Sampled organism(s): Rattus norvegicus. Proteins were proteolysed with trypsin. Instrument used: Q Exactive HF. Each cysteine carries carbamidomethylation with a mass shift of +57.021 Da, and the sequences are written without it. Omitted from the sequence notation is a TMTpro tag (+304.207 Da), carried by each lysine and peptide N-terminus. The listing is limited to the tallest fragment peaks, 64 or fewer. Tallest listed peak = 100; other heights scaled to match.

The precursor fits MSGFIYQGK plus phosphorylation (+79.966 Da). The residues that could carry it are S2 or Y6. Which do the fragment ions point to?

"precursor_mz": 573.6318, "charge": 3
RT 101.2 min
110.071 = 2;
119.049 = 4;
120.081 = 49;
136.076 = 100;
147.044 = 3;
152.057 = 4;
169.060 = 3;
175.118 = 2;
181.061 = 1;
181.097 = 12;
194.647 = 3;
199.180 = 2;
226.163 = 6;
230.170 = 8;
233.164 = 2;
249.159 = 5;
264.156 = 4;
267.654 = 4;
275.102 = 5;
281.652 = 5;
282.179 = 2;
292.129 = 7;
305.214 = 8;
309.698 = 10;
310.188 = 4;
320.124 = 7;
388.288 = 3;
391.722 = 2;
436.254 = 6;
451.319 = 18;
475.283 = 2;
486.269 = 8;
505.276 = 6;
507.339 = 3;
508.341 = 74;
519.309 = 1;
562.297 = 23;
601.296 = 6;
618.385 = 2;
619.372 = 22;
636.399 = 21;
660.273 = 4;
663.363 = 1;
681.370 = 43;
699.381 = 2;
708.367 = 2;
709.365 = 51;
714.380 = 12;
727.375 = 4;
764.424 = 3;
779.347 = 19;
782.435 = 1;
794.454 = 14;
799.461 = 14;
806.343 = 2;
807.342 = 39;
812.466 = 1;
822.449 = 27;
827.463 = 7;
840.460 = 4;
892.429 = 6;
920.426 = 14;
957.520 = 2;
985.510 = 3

The location is S2: MS(ph)GFIYQGK. What is seen for y4 at 799.461, b4 at 807.342 and b5 at 920.426 fits S2 and does not fit Y6.

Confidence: 99%
Fragment assignments:
451.32 → y1 +K
226.16 → y1²⁺
508.34 → y2 +G
636.40 → y3 +Q
799.46 → y4 +Y
436.25 → b1 +M
660.27 → b3 +S(ph)G
807.34 → b4 +F
920.43 → b5 +I
618.39 → y3-H2O
619.37 → y3-NH3
310.19 → y3-NH3²⁺
782.44 → y4-NH3
391.72 → y4-NH3²⁺
505.28 → b2-H3PO4
562.30 → b3-H3PO4
709.37 → b4-H3PO4
822.45 → b5-H3PO4
985.51 → b6-H3PO4
779.35 → a4
892.43 → a5
292.13 → YQ internal
120.08 → imm. F
136.08 → imm. Y
305.21 → whole tag